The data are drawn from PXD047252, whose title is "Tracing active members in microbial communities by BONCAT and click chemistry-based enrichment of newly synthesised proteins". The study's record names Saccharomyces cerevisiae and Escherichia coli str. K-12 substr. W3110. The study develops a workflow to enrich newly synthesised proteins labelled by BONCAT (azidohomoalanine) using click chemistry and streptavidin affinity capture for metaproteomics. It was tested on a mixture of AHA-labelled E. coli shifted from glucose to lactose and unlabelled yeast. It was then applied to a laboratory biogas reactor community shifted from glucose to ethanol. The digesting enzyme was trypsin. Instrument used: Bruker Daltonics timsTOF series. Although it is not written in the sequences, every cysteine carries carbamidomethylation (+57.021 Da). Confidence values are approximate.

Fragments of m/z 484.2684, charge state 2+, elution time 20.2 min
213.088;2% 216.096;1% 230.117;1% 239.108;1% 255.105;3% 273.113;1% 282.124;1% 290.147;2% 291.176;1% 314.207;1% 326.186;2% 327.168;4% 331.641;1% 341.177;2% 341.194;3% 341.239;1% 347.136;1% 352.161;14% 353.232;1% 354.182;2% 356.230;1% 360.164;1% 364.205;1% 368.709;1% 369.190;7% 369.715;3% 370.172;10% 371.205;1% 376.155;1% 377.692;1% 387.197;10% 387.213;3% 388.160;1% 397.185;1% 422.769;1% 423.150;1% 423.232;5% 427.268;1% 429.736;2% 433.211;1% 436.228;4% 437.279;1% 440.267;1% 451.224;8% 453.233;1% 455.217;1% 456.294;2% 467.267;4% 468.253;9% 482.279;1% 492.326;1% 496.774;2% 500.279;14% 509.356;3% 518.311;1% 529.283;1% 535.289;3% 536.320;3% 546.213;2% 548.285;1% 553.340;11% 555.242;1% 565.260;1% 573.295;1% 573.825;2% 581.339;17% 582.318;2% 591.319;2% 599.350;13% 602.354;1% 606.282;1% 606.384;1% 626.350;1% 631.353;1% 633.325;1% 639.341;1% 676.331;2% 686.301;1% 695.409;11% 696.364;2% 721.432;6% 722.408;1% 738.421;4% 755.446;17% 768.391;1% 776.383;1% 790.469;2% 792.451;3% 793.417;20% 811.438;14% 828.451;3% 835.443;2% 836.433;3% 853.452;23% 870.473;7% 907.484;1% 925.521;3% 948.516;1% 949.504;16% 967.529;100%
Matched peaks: b2 at 213.088, y2 at 290.147, b5 2+ at 291.176, a3 at 341.194, b3-NH3 at 352.161, b3 at 369.190, y6-NH3 2+ at 369.715, y3-NH3 at 370.172, int DRV at 371.205, y3 at 387.197, b4-NH3 at 451.224, b4 at 468.253, y4-H2O at 482.279, y4 at 500.279, a5 at 553.340, b5 at 581.339, y5-NH3 at 582.318, y5 at 599.350, y6-NH3 at 738.421, y6 at 755.446, b7-NH3 at 776.383, b7 at 793.417, y7-NH3 at 853.452, y7 at 870.473, precursor at 967.529
Leading candidate: PDRVLPDR
ID confidence: almost certain, 99%
Molecular formula: C41H70N14O13; Theoretical neutral mass: 966.5247 Da; Intensity explained: 65%; Bonds covered: 7 of 7; From protein: Malate synthase A (aceB, P08997); Position in protein: 291-298; Protein's organism: Escherichia coli; Order taken from the database: none